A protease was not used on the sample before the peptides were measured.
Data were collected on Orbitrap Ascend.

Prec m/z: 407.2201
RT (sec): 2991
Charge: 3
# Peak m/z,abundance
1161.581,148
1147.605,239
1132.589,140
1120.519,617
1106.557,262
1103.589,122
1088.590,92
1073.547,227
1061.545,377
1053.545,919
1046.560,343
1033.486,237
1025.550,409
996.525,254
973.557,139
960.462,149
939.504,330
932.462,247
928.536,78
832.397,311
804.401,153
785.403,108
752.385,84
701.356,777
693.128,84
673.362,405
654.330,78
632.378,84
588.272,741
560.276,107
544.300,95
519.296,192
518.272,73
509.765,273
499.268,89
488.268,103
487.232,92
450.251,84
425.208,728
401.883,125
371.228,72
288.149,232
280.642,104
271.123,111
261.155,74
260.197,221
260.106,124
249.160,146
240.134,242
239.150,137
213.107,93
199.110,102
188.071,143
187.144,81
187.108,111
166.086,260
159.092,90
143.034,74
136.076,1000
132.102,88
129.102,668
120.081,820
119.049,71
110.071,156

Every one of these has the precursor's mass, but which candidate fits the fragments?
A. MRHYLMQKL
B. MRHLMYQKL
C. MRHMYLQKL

A fits best. Ion matches (b and y): 11 for A, 8 for B and 8 for C.

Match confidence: 0.99
Fragment ions: 110.071 [imm(H)], 132.102 [y1], 136.076 [imm(Y)], 213.107 [b3^2+], 260.197 [y2], 271.123 [b2-17], 288.149 [b2], 371.228 [y3-17], 425.208 [b3], 519.296 [y4], 560.276 [a4], 588.272 [b4], 632.378 [y5], 673.362 [a5], 701.356 [b5], 804.401 [a6], 832.397 [b6], 932.462 [a7], 960.462 [b7]